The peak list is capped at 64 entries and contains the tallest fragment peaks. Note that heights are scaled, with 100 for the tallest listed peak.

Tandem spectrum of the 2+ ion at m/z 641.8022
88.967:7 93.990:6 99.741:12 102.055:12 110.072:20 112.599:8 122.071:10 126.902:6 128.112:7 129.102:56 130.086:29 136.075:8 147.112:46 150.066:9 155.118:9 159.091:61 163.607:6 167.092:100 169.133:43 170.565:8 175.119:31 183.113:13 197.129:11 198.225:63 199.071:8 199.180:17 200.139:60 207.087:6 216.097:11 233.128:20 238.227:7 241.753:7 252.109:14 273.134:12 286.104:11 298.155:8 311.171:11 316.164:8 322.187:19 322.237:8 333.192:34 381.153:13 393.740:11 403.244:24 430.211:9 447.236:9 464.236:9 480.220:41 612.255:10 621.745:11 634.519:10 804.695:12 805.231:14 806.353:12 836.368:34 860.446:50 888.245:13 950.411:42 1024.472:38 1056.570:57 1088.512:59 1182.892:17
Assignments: y1 (147.11) | y2 (333.19) | y3 (447.24) | y5 2+ (322.19) | y9 (1088.51) | b2 (252.11) | b3 (381.15) | b4 (480.22) | b7 (836.37) | b8 (950.41) | y1-H2O (129.10) | y1-NH3 (130.09) | y2-NH3 (316.16) | y3-NH3 (430.21) | a1 (167.09) | int PV-CO (169.13) | int PV (197.13) | int PVN (311.17) | Imm-E (102.06) | Imm-H (110.07) | Imm-W (159.09)
Peptide candidates: {"H[Carbamidomethyl]GEVC[Carbamidomethyl]PVNWK": "low", "[Carbamidomethyl]-HGEVC[Carbamidomethyl]PVNWK": "very low"}
The doubt is over which residue is modified.
Measured neutral mass: 1281.590 Da

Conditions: Sample organism: Schistosoma mansoni. The sample: material: esophageal fragment of adult worm; time: adult, 45 days after mouse infection. For digestion, trypsin was used. Data were collected on Q Exactive HF.